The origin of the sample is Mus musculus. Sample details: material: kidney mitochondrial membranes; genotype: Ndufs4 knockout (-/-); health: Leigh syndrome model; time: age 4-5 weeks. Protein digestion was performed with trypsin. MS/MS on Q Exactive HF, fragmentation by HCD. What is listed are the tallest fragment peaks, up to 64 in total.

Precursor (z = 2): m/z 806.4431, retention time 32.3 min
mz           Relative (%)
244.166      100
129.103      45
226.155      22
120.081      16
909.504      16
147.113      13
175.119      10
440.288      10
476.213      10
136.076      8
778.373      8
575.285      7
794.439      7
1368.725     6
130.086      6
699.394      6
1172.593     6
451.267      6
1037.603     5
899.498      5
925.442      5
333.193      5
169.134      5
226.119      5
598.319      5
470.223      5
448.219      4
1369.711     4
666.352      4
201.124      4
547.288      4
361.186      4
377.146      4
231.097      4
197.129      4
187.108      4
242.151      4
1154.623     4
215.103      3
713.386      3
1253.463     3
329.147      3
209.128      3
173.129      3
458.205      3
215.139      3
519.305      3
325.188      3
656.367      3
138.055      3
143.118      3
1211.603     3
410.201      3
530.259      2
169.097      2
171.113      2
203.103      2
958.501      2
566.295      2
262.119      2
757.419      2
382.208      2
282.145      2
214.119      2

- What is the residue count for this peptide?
  16 residues long.

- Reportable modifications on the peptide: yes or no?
  None.

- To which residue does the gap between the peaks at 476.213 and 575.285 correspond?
  Gap: 99.072 | Match: valine (V) | Residue mass: 99.068

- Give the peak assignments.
    147.113 y1 +K
  244.166 y2 +P
  440.288 y4 +PV
  656.367 y6 +SE
  713.386 y7 +G
  909.504 y9 +PV
  1037.603 y10 +K
  519.305 y10^2
  699.394 y14^2
  215.103 b2 +VD
  476.213 b5 +FGG
  575.285 b6 +V
  899.498 b9 +KPV
  1172.593 b12 +GSE
  1368.725 b14 +PV
  129.103 y1-H2O
  130.086 y1-NH3
  226.155 y2-H2O
  794.439 y8-H2O
  458.205 b5-H2O
  187.108 a2
  448.219 a5
  547.288 a6
  169.134 internal PV-CO
  197.129 internal PV
  214.119 internal GGV
  262.119 internal FGG
  361.186 internal FGGV
  377.146 internal DFGG
  470.223 internal PVGSE
  120.081 Imm-F

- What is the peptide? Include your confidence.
  VDFGGVKPVGSEPVPK
P(correct): 99%
Not ruled out: none

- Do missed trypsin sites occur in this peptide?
  No.